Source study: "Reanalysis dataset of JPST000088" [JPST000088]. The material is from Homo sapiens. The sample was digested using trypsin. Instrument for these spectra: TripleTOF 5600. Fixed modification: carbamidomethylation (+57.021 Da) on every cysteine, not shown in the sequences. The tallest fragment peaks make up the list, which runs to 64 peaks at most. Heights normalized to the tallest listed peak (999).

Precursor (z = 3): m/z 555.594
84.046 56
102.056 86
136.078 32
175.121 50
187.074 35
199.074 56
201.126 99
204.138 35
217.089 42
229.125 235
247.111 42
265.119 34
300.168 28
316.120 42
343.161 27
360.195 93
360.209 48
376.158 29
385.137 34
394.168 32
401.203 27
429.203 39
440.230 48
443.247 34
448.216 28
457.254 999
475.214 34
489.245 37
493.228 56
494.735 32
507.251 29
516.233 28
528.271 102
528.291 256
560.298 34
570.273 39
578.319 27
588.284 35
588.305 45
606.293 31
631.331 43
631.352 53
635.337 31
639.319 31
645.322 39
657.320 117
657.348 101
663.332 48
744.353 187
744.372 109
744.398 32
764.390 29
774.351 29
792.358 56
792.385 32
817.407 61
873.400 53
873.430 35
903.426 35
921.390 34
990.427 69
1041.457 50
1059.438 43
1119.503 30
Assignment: VEYTLGEESEAPGQR
Reliability: very strong
Alternative assignments: none
PTMs: none
Chemical formula: C70H109N19O28
Calculated monoisotopic mass: 1663.7689 Da
Cleavages seen: 9 of 14
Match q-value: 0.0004
Observed mass: 1663.760 Da
Identified fragments: immonium E at 102.06 | immonium Y at 136.08 | y1 at 175.12 | a2 at 201.13 | y4^2+ at 229.13 | internal-YT at 265.12 | y3 at 360.20 | internal-TLGE at 401.20 | y4-17 at 440.23 | y4 at 457.25 | b4-18 at 475.21 | b4 at 493.23 | y5 at 528.29 | b5-18 at 588.31 | a6 at 635.34 | y6-18 at 639.32 | b6-18 at 645.32 | y6 at 657.32 | b6 at 663.33 | y7 at 744.37 | b7-18 at 774.35 | b7 at 792.39 | y8 at 873.40 | b8-18 at 903.43 | b9-18 at 990.43 | y10-18 at 1041.46 | b10-18 at 1119.50